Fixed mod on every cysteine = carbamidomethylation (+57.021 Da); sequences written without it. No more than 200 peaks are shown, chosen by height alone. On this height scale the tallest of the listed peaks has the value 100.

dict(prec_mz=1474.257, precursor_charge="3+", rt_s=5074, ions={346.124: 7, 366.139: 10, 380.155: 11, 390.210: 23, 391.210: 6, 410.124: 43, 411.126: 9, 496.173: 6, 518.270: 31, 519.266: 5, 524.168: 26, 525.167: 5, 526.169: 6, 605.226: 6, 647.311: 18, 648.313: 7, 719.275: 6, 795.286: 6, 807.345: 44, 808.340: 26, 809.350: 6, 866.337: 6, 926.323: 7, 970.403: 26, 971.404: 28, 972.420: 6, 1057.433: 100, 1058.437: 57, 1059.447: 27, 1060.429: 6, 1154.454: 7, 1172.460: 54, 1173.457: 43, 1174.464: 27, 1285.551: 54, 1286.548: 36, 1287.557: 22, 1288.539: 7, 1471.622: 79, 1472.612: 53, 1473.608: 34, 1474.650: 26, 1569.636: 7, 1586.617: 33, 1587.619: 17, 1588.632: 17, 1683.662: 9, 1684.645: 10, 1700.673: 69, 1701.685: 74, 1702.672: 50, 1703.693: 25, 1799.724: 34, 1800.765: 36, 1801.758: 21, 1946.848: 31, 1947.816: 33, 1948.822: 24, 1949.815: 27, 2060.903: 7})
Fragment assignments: no assignments
Possible identities: no peptide assigned

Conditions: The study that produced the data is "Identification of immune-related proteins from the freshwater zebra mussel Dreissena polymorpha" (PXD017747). Organism(s): Dreissena polymorpha. Digestion enzyme: trypsin. Note that the instrument was Q Exactive HF.